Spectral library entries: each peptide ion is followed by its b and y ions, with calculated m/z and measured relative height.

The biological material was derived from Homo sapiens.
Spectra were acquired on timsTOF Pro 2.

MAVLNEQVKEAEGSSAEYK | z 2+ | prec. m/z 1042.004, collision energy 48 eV
310.176 = 999 [y2]
415.237 = 882 [b4]
439.219 = 441 [y3]
597.288 = 621 [y5]
658.323 = 378 [b6]
741.341 = 81 [y7]
786.381 = 558 [b7]
870.384 = 531 [y8]
885.450 = 576 [b8]
1070.464 = 396 [y10]
1198.559 = 549 [y11]
1297.627 = 261 [y12]
1342.667 = 612 [b12]
1486.721 = 189 [b14]
1554.728 = 513 [y14]

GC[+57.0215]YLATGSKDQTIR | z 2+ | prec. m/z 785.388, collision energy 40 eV
218.059 = 490 [b2]
381.123 = 773 [b3]
494.207 = 669 [b4]
517.309 = 537 [y4]
565.244 = 782 [b5]
666.292 = 528 [b6]
723.313 = 565 [b7]
760.431 = 471 [y6]
810.345 = 698 [b8]
847.463 = 509 [y7]
904.485 = 462 [y8]
1005.532 = 999 [y9]
1053.467 = 405 [b10]
1076.569 = 528 [y10]
1189.654 = 339 [y11]
1352.717 = 207 [y12]
1395.657 = 245 [b13]

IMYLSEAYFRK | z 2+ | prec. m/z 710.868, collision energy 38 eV
245.132 = 526 [b2]
408.195 = 330 [b3]
450.282 = 580 [y3]
521.279 = 535 [b4]
613.346 = 392 [y4]
684.383 = 379 [y5]
737.354 = 214 [b6]
808.391 = 156 [b7]
813.425 = 410 [y6]
900.457 = 999 [y7]
1013.541 = 687 [y8]
1176.605 = 977 [y9]
1274.624 = 178 [b10]
1307.645 = 330 [y10]

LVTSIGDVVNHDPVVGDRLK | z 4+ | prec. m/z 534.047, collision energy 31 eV
416.298 = 260 [y3]
588.346 = 500 [y5]
625.336 = 562 [y11++]
625.822 = 515 [b12++]
687.415 = 250 [y6]
724.404 = 557 [y13++]
786.483 = 380 [y7]
810.429 = 999 [y15++]
866.971 = 645 [y16++]
883.536 = 135 [y8]
910.487 = 588 [y17++]
998.552 = 245 [b10]
998.563 = 349 [y9]

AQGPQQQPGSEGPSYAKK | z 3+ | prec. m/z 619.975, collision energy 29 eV
257.124 = 143 [b3]
440.232 = 270 [y8++]
482.236 = 113 [b5]
560.785 = 254 [y11++]
610.294 = 95 [b6]
624.815 = 359 [y12++]
688.844 = 203 [y13++]
693.393 = 113 [y6]
738.353 = 246 [b7]
750.414 = 200 [y7]
801.400 = 257 [y15++]
829.910 = 999 [y16++]
966.489 = 138 [y9]
979.459 = 197 [b10]
1023.511 = 127 [y10]
1120.563 = 108 [y11]
1248.622 = 151 [y12]
1376.680 = 24 [y13]

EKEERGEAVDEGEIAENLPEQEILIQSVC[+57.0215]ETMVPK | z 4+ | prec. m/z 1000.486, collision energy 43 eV
244.166 = 678 [y2]
343.234 = 401 [y3]
646.323 = 642 [y11++]
702.865 = 423 [y12++]
704.365 = 365 [y6]
729.821 = 277 [b13++]
786.363 = 430 [b14++]
821.881 = 598 [b15++]
864.395 = 262 [y7]
943.424 = 999 [b17++]
963.464 = 438 [y8]
999.966 = 583 [b18++]
1001.005 = 182 [y17++]
1028.501 = 299 [b9]
1048.493 = 73 [b19++]
1050.496 = 583 [y9]
1143.528 = 66 [b10]
1178.554 = 452 [y10]
1241.564 = 503 [b22++]
1291.638 = 467 [y11]
1298.106 = 890 [b23++]
1354.649 = 445 [b24++]
1404.723 = 160 [y12]
1411.191 = 474 [b25++]
1458.634 = 80 [b13]

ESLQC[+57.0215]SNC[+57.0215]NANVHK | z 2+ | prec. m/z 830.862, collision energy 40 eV
497.283 = 688 [y4]
842.394 = 999 [y7]
1043.469 = 714 [y9]
1203.499 = 921 [y10]
1514.611 = 818 [b13]

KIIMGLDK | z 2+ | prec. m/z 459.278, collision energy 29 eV
432.245 = 999 [y4]
543.332 = 876 [b5]
563.286 = 819 [y5]
676.370 = 831 [y6]
771.443 = 707 [b7]
789.454 = 707 [y7]

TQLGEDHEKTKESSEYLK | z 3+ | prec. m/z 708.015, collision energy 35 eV
230.114 = 393 [b2]
492.256 = 648 [y8++]
519.746 = 820 [b9++]
542.780 = 792 [y9++]
570.270 = 586 [b10++]
606.827 = 531 [y10++]
726.367 = 269 [y6]
739.878 = 586 [y12++]
855.409 = 310 [y7]
890.423 = 999 [y15++]
946.965 = 310 [y16++]
983.504 = 572 [y8]

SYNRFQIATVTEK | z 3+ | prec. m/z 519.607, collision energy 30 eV
276.155 = 258 [y2]
289.163 = 74 [y5++]
334.661 = 348 [b5++]
377.203 = 132 [y3]
398.690 = 216 [b6++]
476.271 = 284 [y4]
521.247 = 342 [b4]
577.319 = 535 [y5]
596.838 = 293 [y10++]
648.356 = 235 [y6]
653.859 = 999 [y11++]
668.315 = 206 [b5]
735.391 = 354 [y12++]
761.440 = 177 [y7]
796.374 = 264 [b6]
909.458 = 239 [b7]
1081.542 = 177 [b9]

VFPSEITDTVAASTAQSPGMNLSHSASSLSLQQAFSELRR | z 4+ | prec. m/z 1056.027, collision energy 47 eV
673.356 = 733 [b6]
846.955 = 999 [y15++]
889.430 = 733 [b8]
990.478 = 440 [b9]
1160.583 = 599 [b11]
1210.111 = 786 [y22++]
1231.620 = 573 [b12]
1258.637 = 573 [y23++]
1302.153 = 612 [y24++]
1495.741 = 812 [y28++]
1534.834 = 586 [y13]

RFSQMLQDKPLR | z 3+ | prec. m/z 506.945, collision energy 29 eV
385.256 = 482 [y3]
513.351 = 465 [y4]
519.267 = 784 [b4]
608.329 = 973 [y10++]
628.378 = 370 [y5]
650.308 = 698 [b5]
756.436 = 913 [y6]
763.392 = 999 [b6]
869.520 = 491 [y7]
891.451 = 362 [b7]
1006.477 = 422 [b8]
1134.572 = 405 [b9]

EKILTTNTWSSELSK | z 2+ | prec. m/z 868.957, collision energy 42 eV
258.145 = 619 [b2]
347.229 = 500 [y3]
371.229 = 555 [b3]
484.313 = 999 [b4]
563.304 = 309 [y5]
585.361 = 959 [b5]
650.336 = 500 [y6]
686.408 = 460 [b6]
800.451 = 936 [b7]
836.415 = 491 [y7]
901.499 = 79 [b8]
937.463 = 293 [y8]
1051.505 = 389 [y9]
1152.553 = 389 [y10]
1253.601 = 373 [y11]
1261.642 = 476 [b11]
1366.685 = 516 [y12]
1390.685 = 373 [b12]
1479.769 = 198 [y13]
1590.801 = 79 [b14]

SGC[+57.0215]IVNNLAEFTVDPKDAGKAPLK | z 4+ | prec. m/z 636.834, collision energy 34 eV
305.091 = 772 [b3]
357.250 = 726 [y3]
418.175 = 590 [b4]
512.811 = 149 [y10++]
517.244 = 597 [b5]
570.325 = 78 [y11++]
619.859 = 467 [y12++]
631.287 = 266 [b6]
670.383 = 487 [y13++]
684.440 = 331 [y7]
743.917 = 460 [y14++]
745.330 = 597 [b7]
799.467 = 428 [y8]
808.438 = 999 [y15++]
843.957 = 234 [y16++]
858.414 = 642 [b8]
873.430 = 350 [b16++]
900.499 = 201 [y17++]
929.451 = 357 [b9]
1014.542 = 539 [y19++]
1024.615 = 791 [y10]
1139.642 = 603 [y11]
1238.710 = 389 [y12]
1486.826 = 571 [y14]